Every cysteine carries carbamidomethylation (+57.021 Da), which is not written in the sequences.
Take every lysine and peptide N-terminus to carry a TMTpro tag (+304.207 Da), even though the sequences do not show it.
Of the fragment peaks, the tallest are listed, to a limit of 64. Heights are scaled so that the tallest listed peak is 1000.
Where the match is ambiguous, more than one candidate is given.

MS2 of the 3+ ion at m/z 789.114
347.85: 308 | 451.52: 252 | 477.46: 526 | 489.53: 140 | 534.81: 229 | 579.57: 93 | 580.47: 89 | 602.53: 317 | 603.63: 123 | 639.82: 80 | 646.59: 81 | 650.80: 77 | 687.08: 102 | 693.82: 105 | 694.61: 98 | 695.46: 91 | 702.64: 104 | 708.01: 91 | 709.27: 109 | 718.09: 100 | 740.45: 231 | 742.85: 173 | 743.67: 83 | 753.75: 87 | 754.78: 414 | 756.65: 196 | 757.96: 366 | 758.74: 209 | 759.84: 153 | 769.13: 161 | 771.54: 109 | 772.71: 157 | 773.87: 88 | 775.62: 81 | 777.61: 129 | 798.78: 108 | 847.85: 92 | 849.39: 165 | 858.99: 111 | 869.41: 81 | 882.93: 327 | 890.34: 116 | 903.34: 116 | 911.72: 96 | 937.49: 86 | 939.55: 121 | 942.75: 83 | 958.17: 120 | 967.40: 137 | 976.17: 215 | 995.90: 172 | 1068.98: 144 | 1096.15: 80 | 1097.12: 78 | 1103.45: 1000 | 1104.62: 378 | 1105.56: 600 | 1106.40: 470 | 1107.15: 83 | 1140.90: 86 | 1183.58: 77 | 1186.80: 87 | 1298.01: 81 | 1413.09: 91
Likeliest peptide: ALLPLELQDDGSDSRK
Conf.: confident, 99%
Competing matches: none
Chemical formula: C90[13C]14H175N23[15N]4O34
Theoretical neutral mass: 2364.3146 Da
Bonds covered: 9 of 15
Species: Homo sapiens
Measured neutral mass: 2364.320 Da
Order taken from the database: P4-L5, E6-Q8, G11-D13, S14-R15
Ion assignments:
y3^2 347.85
y1 451.52
y6^2 477.46
b2 489.53
b3 602.53
b3 iso1 603.63
y11^2 777.61
y13^2 882.93
b15^2 958.17
y15^2 995.90
y8 1183.58
b9 1298.01
b10 1413.09

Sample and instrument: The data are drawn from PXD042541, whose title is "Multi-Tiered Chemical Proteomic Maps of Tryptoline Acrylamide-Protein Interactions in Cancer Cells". The sample was sourced from Homo sapiens. The study maps protein targets of stereochemically defined, alkyne-tagged tryptoline acrylamide electrophiles (stereoprobes) in human cancer cells. It combines protein-directed and cysteine-directed activity-based protein profiling of compound-treated cells. Each run appears to combine several compound treatments in one multiplexed sample. Recorded for this sample: strain: Ramos; material: cells. The proteins had been digested by trypsin. The fragments were produced by CID. Expect fragment mass errors of up to 0.5 m/z.